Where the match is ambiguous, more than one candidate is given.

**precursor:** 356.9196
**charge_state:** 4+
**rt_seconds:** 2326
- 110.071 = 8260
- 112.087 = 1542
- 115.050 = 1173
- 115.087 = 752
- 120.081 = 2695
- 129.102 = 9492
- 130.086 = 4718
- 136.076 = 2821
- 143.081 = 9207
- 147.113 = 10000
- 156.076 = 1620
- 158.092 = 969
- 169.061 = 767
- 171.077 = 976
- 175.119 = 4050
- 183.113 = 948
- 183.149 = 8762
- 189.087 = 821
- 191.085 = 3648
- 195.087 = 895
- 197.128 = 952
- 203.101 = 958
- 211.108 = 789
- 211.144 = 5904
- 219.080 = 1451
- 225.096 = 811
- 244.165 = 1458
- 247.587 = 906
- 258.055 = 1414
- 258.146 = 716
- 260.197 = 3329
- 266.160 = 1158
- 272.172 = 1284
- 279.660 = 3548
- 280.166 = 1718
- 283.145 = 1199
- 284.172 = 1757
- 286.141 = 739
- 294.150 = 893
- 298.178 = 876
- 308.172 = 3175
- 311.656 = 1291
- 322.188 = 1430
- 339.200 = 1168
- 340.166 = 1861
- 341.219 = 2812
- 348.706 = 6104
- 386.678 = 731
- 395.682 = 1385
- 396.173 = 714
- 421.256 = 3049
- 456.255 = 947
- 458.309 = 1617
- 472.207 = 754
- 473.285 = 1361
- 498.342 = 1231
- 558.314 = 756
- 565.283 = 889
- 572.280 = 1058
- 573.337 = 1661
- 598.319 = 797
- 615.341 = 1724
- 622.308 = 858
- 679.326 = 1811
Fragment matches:
110.07: immonium H
129.10: y1-H2O
130.09: y1-NH3
147.11: y1
191.09: a2
219.08: b2
266.16: y2-H2O
280.17: int(PLS-H2O)
283.15: y5++
284.17: y2
298.18: int(PLS)
311.66: y6++
340.17: y7++
395.68: y8-H2O++
396.17: y8-NH3++
565.28: y5
622.31: y6
679.33: y7
Rank 1: SMPLSTEGGGSHHK
Confidence: high
Mods: none; Calculated monoisotopic mass: 1423.6514 Da; Error: -1.5 ppm; Explained intensity: 37%; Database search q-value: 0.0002; Protein's organism: Mus musculus; Neutral mass: 1423.649 Da; Stretches of unproven order: S1-M2, P3-E7, G10-H12

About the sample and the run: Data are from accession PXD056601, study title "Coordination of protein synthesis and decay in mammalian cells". The sample material stems from Mus musculus. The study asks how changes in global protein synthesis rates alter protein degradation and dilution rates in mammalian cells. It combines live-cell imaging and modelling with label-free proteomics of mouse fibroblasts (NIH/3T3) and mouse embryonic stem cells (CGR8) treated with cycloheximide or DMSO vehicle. The proteins were cleaved with trypsin. These are HCD spectra acquired on Orbitrap Exploris 480.